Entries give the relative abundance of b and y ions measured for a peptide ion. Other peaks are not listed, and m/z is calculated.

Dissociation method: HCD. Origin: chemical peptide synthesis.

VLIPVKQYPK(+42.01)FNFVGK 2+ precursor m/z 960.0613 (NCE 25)
797.443:1000 = y13++
1593.879:190 = y13
853.985:170 = y14++
213.160:130 = b2
978.541:90 = y8
941.582:80 = b8
1141.604:80 = y9
699.382:70 = y11++
1269.663:40 = y10
204.134:30 = y2
808.964:30 = b13++
910.527:30 = y15++
1397.758:30 = y11
326.244:20 = b3
450.271:20 = y4

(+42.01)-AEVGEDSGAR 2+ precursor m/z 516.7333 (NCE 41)
691.301:1000 = y7
390.210:820 = y4
243.098:450 = b2
175.119:440 = y1
505.237:290 = y5
790.369:240 = y8
634.279:130 = y6
303.178:60 = y3
342.166:50 = b3

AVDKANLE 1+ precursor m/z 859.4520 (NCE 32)
485.272:1000 = b5
712.399:640 = b7
599.315:480 = b6
414.235:250 = b4
574.320:240 = y5
286.140:230 = b3
171.113:220 = b2
689.346:160 = y6

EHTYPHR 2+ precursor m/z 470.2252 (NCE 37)
175.119:1000 = y1
673.342:730 = y5
409.231:660 = y3
267.109:550 = b2
572.294:340 = y4
312.178:90 = y2
368.156:60 = b3

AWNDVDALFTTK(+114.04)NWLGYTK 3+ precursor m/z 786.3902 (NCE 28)
258.124:1000 = b2
1050.523:630 = y17++
468.245:490 = y4
1325.685:370 = y10
1472.753:330 = y11
886.454:300 = y14++
993.502:280 = y16++
881.452:270 = y7
1224.637:210 = y9
248.160:200 = y2
581.329:180 = y5
487.194:150 = b4
935.989:150 = y15++
736.880:140 = y11++
1123.589:140 = y8
767.409:130 = y6
411.224:120 = y3
828.941:120 = y13++
663.346:100 = y10++
147.113:90 = y1
612.822:90 = y9++
793.422:90 = y12++
1585.837:90 = y12
372.167:80 = b3
562.298:60 = y8++

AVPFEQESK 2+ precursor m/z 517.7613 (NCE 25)
432.709:1000 = y7++
864.410:160 = y7
171.113:50 = b2
767.357:30 = y6
234.145:20 = y2
620.289:20 = y5

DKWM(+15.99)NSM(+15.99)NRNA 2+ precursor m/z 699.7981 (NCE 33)
244.129:1000 = b2
691.287:704 = b5
430.208:481 = b3
642.285:407 = y10++
822.352:370 = y7
708.309:333 = y6
474.242:296 = y4
1155.467:259 = y9
969.388:222 = y8
577.244:185 = b4
578.237:148 = y9++
655.274:148 = b10++
360.199:111 = y3
621.277:111 = y5
598.253:74 = b9++

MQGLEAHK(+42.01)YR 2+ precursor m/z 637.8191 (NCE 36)
1015.532:1000 = y8
716.384:580 = y5
845.426:530 = y6
645.347:400 = y4
317.128:360 = b3
508.288:310 = y3
260.106:250 = b2
175.119:160 = y1
338.182:160 = y2
958.510:140 = y7
358.696:80 = y5++
1143.591:80 = y9
423.217:30 = y6++
479.759:30 = y7++
572.299:10 = y9++
767.350:10 = b7

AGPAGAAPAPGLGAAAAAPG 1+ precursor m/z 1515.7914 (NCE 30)
852.457:1000 = y11
1272.670:610 = b17
664.341:560 = b9
1020.547:480 = y13
425.214:430 = b6
496.251:430 = b7
1201.632:360 = b16
931.500:320 = b12
593.304:260 = b8
1130.595:240 = b15
923.495:210 = y12
988.521:210 = b13
1091.584:190 = y14
297.156:180 = b4
1059.558:170 = b14
244.129:100 = y3
354.177:90 = b5
226.119:80 = b3
818.416:80 = b11

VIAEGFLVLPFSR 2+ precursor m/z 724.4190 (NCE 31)
506.272:1000 = y4
1235.678:920 = y11
718.425:890 = y6
619.356:870 = y5
213.160:800 = b2
1035.599:790 = y9
831.509:730 = y7
1164.641:370 = y10
284.197:350 = b3
978.577:300 = y8
617.329:230 = b6
730.413:170 = b7
413.239:110 = b4
175.119:70 = y1
829.482:70 = b8
618.343:60 = y11++
470.261:50 = b5
262.151:40 = y2
409.219:30 = y3
1348.762:20 = y12
942.566:10 = b9